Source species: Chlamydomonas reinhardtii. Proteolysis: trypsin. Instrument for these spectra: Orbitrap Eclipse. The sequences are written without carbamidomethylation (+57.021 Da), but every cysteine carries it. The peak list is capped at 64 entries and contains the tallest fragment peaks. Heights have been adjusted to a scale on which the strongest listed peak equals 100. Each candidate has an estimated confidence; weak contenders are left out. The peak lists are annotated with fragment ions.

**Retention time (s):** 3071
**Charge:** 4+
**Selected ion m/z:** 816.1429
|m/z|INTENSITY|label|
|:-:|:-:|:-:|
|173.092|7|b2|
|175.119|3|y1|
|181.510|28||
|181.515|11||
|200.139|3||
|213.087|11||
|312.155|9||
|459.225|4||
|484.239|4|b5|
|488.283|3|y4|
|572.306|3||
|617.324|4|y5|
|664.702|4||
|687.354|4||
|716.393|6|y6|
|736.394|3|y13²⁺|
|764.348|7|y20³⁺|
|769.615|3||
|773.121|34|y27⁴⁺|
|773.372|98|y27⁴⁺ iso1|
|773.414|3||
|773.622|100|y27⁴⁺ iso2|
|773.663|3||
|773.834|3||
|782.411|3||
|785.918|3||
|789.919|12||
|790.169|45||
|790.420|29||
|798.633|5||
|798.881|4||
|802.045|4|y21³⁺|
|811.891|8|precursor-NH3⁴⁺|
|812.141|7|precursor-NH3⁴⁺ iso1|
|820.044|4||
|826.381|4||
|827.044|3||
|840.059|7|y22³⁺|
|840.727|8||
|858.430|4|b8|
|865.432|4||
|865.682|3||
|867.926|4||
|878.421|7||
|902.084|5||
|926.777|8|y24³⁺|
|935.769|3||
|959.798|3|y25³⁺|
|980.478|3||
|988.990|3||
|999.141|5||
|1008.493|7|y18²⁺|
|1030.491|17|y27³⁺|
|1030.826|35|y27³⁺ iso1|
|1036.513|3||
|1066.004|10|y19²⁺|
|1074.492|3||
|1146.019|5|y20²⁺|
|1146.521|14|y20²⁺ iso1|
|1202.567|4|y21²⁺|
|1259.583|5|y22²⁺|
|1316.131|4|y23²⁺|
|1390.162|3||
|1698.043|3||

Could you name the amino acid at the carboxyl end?
R, arginine.

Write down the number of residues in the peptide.
It has 29 residues.

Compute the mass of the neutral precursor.
3260.542 Da [(m/z − 1.00728) × 4].

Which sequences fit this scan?
ATPDVFLNLCDGGWDEDRAGKEVVEALER (prob. 0.99)